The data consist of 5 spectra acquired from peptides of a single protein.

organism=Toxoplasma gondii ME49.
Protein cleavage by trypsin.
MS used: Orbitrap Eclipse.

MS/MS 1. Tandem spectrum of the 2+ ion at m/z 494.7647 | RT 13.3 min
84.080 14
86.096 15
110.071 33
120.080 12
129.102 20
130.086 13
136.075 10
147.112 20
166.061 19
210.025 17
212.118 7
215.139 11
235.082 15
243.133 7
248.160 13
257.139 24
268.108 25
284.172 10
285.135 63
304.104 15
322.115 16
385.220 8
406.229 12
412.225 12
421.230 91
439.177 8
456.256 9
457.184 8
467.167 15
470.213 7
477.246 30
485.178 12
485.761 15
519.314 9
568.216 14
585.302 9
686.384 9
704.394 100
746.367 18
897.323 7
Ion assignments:
704.394: y7
421.230: y8 2+
285.135: b2
110.071: immonium H
257.139: a2
129.102: y1-H2O
147.112: y1
86.096: immonium L/I
485.761: p-H2O 2+
84.080: immonium K-NH3
248.160: y2
130.086: y1-NH3
412.225: y8-H2O 2+
406.229: y4
120.080: immonium F
519.314: y5
686.384: y7-H2O
470.213: b4
Candidate: FHGQIGTTK
Confidence: 0.99
Other possibilities: none

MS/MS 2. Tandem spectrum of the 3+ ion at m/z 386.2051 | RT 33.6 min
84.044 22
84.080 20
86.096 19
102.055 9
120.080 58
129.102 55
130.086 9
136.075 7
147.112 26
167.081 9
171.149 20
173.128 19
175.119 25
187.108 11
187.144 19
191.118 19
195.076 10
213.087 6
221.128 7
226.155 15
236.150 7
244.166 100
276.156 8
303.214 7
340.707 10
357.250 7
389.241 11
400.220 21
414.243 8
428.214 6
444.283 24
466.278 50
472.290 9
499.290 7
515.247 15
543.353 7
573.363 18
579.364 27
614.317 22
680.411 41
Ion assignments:
120.080: immonium F
466.278: y3
680.411: y5
579.364: y4
175.119: y1
84.044: immonium E-H2O
84.080: immonium K-NH3
86.096: immonium L/I
340.707: y5 2+
102.055: a1
414.243: y6 2+
303.214: y2
136.075: immonium Y
Candidate: EEAFTIYKR
Confidence: 0.99
Other possibilities: none

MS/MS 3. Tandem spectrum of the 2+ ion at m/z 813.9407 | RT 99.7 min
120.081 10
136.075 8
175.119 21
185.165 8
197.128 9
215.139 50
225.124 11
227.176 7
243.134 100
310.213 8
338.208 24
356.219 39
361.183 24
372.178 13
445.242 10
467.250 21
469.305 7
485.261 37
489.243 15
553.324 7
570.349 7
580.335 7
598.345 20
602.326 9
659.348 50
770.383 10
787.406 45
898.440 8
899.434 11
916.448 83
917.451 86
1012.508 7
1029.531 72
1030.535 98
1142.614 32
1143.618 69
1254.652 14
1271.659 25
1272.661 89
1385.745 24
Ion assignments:
243.134: b2
917.451: y8 isotope
916.448: y8
1029.531: y9
215.139: a2
659.348: y6
787.406: y7
356.219: b3
485.261: b4
1142.614: y10
1271.659: y11
361.183: y3
338.208: b3-H2O
467.250: b4-H2O
175.119: y1
598.345: b5
489.243: y4
225.124: b2-H2O
770.383: y7-NH3
602.326: y5
898.440: y8-H2O
227.176: LI internal
580.335: b5-H2O
469.305: LIEL internal
1012.508: y9-NH3
570.349: a5
Candidate: ELIELLEQGLQGER
Confidence: 0.99
Other possibilities: none

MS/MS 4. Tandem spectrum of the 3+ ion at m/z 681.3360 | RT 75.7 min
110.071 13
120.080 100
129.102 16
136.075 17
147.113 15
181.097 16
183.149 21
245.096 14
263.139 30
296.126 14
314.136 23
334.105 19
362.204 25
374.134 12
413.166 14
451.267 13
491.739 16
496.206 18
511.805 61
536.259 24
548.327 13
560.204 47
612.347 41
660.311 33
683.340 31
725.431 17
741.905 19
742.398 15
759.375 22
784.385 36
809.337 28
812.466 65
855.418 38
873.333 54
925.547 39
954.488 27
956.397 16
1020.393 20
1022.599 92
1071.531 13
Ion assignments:
120.080: immonium F
1022.599: y9
812.466: y7
511.805: y9 2+
873.333: b8
560.204: b5
612.347: y5
925.547: y8
809.337: b8-CH4SO
362.204: y3
314.136: PTD internal
1020.393: b9
741.905: y13 2+
496.206: b5-CH4SO
725.431: y6
129.102: y1-H2O
181.097: b2-CH4SO
956.397: b9-CH4SO
147.113: y1
296.126: PTD-H2O internal
245.096: b2
413.166: PEDA internal
451.267: LSIH internal
110.071: immonium H
374.134: b3
Candidate: M(ox)PEDAPTDFPLSIHISQK
Confidence: 0.98
Other possibilities: none

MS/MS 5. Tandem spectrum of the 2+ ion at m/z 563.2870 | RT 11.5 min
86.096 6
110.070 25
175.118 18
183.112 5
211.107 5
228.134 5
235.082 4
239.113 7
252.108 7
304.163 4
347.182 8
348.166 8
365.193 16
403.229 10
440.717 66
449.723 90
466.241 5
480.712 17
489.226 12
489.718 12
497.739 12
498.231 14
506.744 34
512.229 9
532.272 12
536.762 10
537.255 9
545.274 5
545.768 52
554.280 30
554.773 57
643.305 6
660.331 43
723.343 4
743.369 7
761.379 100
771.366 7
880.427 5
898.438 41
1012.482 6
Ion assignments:
761.379: y6
449.723: y7 2+
440.717: y7-H2O 2+
554.773: p-NH3 2+
660.331: y5
898.438: y7
506.744: y8 2+
554.280: p-H2O 2+
110.070: immonium H
175.118: y1
365.193: b3
498.231: y8-NH3 2+
532.272: y4
497.739: y8-H2O 2+
403.229: y3
348.166: b3-NH3
347.182: b3-H2O
743.369: y6-H2O
252.108: NH internal
239.113: HT internal
1012.482: y8
86.096: immonium L/I
643.305: y5-NH3
880.427: y7-H2O
211.107: b2-NH3
228.134: b2
466.241: b4
723.343: b6
304.163: y2
Candidate: LNHTQEVER
Confidence: 0.99
Other possibilities: none

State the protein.
Clathrin heavy chain (TGME49_290950, S8G8J0).